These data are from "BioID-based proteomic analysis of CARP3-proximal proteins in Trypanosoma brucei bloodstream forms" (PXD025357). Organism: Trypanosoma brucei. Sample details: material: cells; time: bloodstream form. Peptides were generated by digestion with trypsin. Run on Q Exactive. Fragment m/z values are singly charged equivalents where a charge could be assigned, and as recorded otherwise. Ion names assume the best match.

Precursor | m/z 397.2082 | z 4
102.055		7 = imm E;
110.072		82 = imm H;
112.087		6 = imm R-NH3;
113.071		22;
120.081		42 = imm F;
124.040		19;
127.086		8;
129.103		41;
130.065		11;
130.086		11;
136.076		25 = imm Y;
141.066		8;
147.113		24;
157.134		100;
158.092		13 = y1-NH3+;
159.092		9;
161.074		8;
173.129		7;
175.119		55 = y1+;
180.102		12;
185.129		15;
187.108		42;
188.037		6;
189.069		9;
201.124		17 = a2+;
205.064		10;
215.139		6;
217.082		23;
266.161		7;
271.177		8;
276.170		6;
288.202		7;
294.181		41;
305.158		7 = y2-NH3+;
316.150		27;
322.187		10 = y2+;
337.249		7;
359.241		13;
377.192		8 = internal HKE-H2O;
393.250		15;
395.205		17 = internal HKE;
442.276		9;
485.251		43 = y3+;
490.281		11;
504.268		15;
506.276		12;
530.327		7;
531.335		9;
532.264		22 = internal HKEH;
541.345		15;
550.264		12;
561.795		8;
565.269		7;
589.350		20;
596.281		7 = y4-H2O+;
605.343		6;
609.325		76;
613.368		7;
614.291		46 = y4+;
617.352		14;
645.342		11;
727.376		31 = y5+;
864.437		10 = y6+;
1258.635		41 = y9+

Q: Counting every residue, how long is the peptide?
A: 12 amino acid residues.

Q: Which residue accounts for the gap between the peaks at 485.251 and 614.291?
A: Observed difference: 129.040. Matching residue: glutamate (E). Residue mass: 129.043.

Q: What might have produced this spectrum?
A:
1. LDVHKEHLEYFR - confident

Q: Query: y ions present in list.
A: y1, y2, y3, y4, y5, y6 and y9.

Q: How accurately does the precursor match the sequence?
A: Calculated m/z: 397.2085; error: -0.7 ppm.

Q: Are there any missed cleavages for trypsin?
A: 1, on the C-terminal side of K5.

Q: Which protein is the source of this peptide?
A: 73 kDa paraflagellar rod protein (PFRC, Q26789), residues 419 to 430.